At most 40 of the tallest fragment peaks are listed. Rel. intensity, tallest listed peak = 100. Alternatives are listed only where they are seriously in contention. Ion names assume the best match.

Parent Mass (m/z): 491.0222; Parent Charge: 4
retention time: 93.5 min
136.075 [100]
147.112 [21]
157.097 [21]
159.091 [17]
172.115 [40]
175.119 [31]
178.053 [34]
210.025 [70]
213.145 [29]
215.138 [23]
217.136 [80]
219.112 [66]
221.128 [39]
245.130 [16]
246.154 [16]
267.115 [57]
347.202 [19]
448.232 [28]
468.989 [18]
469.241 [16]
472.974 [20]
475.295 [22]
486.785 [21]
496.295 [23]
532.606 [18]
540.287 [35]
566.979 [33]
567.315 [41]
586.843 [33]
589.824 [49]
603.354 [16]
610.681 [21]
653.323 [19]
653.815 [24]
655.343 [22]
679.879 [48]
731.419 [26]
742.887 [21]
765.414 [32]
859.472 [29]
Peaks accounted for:
- y1, 175.12
- y2, 246.15
- y3, 347.20
- y4, 475.30
- y5, 603.35
- y6, 731.42
- y7, 859.47
- y8++, 486.79
- y10++, 586.84
- y11++, 679.88
- y12+++, 496.30
- y15+++, 610.68
- b2, 245.13
- a2, 217.14
- W immonium, 159.09
Rank 1: MLETKWSLLQQQKTAR
Confidence: confident
Competing matches: -
Modifications: none; Precursor mass error: +1.7 ppm; Bond coverage: 13 of 15; Taxon: Homo sapiens

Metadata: Organisms in this study: Homo sapiens and Mus musculus. The proteins had been digested by trypsin. Instrument: Q Exactive.